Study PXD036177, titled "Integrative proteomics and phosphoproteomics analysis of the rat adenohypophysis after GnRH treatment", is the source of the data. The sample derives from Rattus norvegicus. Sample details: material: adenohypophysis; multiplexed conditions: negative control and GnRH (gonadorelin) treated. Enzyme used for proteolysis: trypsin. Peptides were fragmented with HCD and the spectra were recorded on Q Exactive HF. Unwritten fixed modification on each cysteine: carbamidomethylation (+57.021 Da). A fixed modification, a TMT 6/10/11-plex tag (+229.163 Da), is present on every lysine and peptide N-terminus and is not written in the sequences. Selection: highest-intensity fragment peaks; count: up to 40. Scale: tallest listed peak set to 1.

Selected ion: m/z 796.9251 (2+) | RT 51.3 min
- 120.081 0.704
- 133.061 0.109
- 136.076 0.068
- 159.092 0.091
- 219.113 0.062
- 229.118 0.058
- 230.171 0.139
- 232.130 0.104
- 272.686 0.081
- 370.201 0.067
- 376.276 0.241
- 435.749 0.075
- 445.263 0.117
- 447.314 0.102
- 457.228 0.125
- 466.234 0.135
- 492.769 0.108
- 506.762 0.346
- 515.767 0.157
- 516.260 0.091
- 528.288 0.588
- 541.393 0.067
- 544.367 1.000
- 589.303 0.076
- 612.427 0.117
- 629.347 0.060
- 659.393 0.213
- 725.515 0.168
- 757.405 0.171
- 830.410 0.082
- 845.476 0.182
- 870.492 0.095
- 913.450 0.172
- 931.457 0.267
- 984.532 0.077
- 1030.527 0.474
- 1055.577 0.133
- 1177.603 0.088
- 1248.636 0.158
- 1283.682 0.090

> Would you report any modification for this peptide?
No.

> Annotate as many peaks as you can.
{"120.08": "imm. F", "133.06": "y1", "230.17": "intact tag", "232.13": "y2", "830.41": "b5", "913.45": "b6-H2O", "931.46": "b6", "1030.53": "b7", "1177.60": "b8", "1248.64": "b9"}

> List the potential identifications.
QLDEDTVFALVN
Reliability: 0.99
Runners-up: none

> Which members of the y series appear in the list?
y1 and y2.

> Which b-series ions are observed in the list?
b5, b6, b7, b8 and b9.